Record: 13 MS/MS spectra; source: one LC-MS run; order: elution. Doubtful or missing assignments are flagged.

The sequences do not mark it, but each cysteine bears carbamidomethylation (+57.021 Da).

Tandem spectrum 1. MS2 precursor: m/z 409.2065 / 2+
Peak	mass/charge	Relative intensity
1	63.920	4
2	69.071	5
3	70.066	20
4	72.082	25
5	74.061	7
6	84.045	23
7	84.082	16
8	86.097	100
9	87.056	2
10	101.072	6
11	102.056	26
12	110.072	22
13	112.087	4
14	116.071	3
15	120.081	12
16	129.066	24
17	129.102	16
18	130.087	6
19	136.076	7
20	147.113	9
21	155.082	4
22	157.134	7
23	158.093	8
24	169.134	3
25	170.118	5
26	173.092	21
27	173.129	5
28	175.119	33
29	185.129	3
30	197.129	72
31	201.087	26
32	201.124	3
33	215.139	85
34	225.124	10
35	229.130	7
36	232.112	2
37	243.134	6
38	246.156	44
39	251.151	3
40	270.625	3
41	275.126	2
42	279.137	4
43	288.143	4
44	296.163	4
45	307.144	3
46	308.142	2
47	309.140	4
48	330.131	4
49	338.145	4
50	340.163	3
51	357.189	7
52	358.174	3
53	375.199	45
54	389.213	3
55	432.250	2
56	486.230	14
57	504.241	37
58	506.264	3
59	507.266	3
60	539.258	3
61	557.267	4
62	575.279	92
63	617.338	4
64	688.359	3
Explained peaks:
175.12  y1 +R
246.16  y2 +A
375.20  y3 +E
504.24  y4 +E
575.28  y5 +A
288.14  y5++
688.36  y6 +I
243.13  b2 +EI
158.09  y1-NH3
229.13  y2-NH3
357.19  y3-H2O
358.17  y3-NH3
486.23  y4-H2O
557.27  y5-H2O
279.14  y5-H2O++
225.12  b2-H2O
296.16  b3-H2O
102.06  a1
215.14  a2
157.13  int. IA-CO
173.09  int. AE-CO
185.13  int. IA
201.09  int. AE
330.13  int. AEE
84.05  E-H2O immonium
86.10  L/I immonium
112.09  R-NH3 immonium
Rank 1: EIAEEAR
Certainty: near certain, 98%
Calculated mass: 816.3977 Da

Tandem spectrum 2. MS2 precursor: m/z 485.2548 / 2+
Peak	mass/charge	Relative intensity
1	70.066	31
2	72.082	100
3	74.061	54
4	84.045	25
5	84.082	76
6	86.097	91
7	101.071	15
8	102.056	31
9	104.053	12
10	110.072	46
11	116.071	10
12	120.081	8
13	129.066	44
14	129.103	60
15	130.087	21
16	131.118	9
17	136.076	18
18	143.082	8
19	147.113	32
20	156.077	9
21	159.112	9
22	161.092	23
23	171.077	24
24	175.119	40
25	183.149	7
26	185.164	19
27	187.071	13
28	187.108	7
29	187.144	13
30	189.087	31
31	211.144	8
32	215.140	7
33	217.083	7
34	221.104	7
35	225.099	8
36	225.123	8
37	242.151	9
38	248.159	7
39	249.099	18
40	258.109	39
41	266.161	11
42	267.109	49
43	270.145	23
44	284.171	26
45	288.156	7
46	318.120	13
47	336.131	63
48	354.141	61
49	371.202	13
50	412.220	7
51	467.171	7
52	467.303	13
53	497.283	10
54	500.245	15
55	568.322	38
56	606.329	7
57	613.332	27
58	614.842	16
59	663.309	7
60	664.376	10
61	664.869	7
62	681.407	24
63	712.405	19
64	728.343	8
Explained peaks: nothing assigned
Rank 1: no confident match

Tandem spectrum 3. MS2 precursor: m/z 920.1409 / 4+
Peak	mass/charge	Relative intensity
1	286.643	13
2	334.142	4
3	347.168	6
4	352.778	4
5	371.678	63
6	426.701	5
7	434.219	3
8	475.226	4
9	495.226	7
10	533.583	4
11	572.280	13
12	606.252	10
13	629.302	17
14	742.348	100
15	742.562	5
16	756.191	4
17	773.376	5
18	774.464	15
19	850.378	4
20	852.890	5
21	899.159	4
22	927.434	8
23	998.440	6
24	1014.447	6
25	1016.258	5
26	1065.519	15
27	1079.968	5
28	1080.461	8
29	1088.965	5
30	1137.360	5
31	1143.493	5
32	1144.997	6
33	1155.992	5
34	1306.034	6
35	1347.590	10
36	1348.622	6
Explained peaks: nothing assigned
Rank 1: no reliable match

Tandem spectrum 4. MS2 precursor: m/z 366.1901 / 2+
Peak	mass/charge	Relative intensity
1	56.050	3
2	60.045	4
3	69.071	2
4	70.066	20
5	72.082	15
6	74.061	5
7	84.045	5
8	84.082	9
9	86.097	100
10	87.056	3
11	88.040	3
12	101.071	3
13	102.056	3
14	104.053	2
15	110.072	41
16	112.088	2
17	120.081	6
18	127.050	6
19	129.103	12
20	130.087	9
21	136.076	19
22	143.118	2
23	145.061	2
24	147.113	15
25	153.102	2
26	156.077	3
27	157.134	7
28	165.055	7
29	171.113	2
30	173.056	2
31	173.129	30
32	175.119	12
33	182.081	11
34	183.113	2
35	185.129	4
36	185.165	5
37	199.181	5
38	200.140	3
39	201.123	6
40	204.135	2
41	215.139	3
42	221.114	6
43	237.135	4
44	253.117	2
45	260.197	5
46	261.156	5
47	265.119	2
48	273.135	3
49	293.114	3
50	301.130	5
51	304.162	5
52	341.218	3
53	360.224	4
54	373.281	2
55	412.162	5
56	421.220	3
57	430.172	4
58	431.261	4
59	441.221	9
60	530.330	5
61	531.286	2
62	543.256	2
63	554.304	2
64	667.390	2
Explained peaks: nothing assigned
Rank 1: unassigned

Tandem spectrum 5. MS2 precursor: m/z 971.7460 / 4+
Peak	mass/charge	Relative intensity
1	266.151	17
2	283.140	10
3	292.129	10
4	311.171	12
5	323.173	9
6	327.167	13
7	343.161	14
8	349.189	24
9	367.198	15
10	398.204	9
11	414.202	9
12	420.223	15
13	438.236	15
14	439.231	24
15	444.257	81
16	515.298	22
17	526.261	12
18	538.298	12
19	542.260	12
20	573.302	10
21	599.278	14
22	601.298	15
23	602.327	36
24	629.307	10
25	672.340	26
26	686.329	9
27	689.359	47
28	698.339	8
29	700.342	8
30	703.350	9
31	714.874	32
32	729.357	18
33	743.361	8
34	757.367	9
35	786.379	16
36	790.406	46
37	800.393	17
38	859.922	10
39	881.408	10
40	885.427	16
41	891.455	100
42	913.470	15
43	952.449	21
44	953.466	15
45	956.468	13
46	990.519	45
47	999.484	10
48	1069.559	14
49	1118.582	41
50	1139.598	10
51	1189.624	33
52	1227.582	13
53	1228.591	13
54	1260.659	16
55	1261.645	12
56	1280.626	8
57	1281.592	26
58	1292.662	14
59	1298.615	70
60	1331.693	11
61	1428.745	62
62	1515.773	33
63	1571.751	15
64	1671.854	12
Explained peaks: nothing assigned
Rank 1: none found

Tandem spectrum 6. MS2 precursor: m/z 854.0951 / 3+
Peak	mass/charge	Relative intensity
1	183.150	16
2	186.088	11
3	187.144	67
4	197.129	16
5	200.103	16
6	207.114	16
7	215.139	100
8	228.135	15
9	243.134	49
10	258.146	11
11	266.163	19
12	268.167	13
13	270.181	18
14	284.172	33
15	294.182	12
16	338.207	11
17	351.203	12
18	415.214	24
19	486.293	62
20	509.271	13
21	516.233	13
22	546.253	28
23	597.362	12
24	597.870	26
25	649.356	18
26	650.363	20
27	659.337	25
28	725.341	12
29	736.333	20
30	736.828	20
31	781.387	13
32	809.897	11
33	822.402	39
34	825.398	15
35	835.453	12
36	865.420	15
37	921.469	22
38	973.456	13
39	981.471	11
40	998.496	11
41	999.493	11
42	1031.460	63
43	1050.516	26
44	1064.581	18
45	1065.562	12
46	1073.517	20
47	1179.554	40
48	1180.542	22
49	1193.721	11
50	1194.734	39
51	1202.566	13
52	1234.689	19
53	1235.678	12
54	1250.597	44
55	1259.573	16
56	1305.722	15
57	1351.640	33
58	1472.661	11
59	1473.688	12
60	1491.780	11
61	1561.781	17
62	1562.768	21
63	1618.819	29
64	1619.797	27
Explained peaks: nothing assigned
Rank 1: no confident match
Seems to contain ions of: ELLNGQSAQGPLTAEEVYLMMHK, charge 3, m/z 853.76; its peaks: b2 243.13, y2 284.17, y3 415.21, y4 546.25, y5 659.34, y6 822.40, y7 921.47, b10 998.50, y8 1050.52, y9 1179.55, y10 1250.60, y11 1351.64, y13 1561.78

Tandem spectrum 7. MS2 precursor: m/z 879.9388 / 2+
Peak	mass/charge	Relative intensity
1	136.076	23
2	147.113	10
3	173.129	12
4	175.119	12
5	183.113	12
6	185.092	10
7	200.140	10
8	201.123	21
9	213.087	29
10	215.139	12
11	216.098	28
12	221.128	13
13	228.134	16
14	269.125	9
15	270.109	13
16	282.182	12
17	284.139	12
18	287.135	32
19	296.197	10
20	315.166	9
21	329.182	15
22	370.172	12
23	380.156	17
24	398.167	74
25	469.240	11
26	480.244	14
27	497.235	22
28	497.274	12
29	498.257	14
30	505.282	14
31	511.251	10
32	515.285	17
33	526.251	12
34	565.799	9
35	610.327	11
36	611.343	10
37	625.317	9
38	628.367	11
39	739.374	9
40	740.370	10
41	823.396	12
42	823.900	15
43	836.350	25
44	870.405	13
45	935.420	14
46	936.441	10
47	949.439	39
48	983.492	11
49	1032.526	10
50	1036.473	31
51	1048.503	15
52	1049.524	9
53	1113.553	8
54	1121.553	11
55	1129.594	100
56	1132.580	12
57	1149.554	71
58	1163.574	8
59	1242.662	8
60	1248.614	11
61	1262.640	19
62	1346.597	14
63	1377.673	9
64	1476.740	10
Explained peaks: nothing assigned
Rank 1: no peptide assigned

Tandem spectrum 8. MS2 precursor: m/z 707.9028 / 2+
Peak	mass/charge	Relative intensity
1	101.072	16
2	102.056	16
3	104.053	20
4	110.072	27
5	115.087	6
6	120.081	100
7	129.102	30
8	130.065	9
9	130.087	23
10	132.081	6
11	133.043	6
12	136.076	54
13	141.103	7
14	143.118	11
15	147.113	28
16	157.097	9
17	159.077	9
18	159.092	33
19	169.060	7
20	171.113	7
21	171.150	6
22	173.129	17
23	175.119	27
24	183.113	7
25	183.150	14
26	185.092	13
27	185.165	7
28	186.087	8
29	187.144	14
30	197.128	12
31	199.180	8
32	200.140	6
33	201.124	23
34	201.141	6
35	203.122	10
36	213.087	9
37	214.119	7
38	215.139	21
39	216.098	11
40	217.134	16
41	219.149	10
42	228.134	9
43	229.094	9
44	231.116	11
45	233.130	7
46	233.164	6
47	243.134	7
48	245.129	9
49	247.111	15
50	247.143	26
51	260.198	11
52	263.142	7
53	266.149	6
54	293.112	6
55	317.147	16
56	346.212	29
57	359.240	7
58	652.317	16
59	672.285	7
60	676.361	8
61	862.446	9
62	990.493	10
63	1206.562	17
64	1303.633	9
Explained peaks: nothing assigned
Rank 1: not identified

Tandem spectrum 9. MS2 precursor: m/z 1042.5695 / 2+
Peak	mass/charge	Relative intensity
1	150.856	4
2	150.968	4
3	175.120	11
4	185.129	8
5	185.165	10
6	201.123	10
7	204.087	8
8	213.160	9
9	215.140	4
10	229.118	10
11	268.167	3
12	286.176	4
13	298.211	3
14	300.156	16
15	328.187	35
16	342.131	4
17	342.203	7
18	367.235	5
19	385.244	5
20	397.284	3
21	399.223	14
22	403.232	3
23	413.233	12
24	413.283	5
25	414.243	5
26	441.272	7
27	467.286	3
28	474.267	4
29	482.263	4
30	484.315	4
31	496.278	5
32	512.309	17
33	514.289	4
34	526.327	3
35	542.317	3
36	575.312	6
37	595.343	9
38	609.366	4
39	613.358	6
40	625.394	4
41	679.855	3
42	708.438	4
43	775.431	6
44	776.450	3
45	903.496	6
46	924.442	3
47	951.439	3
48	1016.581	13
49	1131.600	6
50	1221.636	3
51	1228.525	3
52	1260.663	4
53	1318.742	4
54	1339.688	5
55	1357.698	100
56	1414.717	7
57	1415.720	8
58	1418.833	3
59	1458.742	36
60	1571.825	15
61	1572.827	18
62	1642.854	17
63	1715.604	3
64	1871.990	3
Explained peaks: nothing assigned
Rank 1: no confident match

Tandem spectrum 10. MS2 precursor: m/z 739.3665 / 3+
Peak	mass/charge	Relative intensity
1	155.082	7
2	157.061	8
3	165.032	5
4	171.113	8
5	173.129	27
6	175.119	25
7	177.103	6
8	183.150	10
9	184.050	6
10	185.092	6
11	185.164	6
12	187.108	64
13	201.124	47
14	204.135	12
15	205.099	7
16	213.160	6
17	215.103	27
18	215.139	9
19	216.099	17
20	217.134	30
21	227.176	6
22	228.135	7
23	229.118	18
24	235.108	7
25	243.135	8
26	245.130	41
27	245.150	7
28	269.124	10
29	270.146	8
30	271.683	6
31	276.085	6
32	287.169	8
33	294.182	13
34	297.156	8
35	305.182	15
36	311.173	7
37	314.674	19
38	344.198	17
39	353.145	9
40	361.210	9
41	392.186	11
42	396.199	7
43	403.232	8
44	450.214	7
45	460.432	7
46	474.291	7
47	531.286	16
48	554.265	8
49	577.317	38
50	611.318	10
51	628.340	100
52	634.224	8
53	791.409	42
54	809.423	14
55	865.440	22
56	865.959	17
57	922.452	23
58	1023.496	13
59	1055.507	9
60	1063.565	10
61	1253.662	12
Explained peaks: nothing assigned
Rank 1: no peptide assigned

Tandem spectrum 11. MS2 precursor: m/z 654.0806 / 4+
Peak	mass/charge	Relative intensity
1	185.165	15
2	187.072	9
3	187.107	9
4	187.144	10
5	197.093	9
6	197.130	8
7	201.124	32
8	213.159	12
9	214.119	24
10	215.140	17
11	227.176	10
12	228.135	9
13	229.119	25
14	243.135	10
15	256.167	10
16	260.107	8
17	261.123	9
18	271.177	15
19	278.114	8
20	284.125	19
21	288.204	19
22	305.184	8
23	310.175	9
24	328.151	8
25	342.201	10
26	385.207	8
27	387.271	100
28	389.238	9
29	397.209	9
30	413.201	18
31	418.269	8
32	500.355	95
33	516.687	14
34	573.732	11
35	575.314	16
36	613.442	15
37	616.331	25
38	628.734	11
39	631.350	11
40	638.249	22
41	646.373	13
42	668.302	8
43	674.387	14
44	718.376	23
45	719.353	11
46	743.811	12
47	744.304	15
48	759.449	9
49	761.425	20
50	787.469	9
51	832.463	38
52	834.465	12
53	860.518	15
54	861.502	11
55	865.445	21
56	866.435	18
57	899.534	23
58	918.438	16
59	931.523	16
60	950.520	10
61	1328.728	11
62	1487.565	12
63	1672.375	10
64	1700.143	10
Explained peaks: nothing assigned
Rank 1: unassigned
Seems to contain ions of: VELAAFPGELVAMQLIEK, charge 3, m/z 653.36; its peaks: b2 229.12, b3 342.20, y3 389.24, b6 631.35, y6 761.43, y7 832.46, y8 931.52

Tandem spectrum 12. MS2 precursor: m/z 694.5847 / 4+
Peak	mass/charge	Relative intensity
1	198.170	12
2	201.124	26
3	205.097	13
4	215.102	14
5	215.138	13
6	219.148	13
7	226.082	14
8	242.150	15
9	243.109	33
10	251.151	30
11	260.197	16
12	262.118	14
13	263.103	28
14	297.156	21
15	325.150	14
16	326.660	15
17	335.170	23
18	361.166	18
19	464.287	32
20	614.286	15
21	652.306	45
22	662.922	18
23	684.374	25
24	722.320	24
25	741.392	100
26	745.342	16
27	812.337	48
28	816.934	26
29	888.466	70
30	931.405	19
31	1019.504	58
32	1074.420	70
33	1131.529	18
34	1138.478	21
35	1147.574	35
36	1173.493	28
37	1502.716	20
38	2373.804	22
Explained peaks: nothing assigned
Rank 1: unknown

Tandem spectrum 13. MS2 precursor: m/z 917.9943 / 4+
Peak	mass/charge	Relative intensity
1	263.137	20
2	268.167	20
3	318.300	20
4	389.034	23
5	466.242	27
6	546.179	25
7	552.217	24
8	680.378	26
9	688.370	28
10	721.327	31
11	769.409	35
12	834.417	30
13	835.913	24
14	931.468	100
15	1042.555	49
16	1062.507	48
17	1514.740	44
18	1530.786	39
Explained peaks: nothing assigned
Rank 1: unknown

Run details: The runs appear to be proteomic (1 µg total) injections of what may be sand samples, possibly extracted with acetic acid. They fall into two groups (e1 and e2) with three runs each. The digest was prepared with trypsin. The fragments were produced by HCD.